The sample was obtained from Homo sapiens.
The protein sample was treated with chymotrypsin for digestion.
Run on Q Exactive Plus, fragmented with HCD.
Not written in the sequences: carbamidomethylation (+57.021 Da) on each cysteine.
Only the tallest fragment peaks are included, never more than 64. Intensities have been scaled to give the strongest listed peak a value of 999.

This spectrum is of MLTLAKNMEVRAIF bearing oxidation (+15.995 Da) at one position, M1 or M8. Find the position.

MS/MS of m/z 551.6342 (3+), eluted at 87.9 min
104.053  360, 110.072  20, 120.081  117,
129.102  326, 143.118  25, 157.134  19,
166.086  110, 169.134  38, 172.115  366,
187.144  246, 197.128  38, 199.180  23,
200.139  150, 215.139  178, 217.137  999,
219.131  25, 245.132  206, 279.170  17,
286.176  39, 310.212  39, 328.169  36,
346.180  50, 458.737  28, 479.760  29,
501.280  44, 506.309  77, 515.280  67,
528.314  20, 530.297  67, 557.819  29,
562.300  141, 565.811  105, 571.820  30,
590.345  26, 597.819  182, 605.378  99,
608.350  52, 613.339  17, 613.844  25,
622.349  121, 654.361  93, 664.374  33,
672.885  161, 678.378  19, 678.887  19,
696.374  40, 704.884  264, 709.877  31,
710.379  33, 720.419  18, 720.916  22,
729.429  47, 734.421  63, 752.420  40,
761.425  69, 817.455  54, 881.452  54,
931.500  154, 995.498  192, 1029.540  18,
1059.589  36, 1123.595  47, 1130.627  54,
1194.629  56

M8 is the modified position, so the peptide reads MLTLAKNM[Oxidation]EVRAIF. M8 fits b2 at 245.132, y12++ at 704.884 and y8 at 995.498; the alternative, M1, fails to.

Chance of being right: 99%
What each peak is:
imm M 104.053
imm F 120.081
y1 166.086
int(LT-CO) 187.144
int(LT-H2O) 197.128
int(AK) 200.139
int(LT) 215.139
a2 217.137
b2 245.132
y2 279.170
int(TLA) 286.176
b3-H2O 328.169
b3 346.180
y4 506.309
b5 530.297
y9++ 562.300
y10++ 597.819
y5 605.378
y11++ 654.361
y12-CH4SO++ 672.885
y12-NH3++ 696.374
y12++ 704.884
y13-CH4SO++ 729.429
y6 734.421
y13-H2O++ 752.420
y13++ 761.425
y7-CH4SO 817.455
y7 881.452
y8-CH4SO 931.500
y8 995.498
y9-CH4SO 1059.589
y9 1123.595
y10-CH4SO 1130.627
y10 1194.629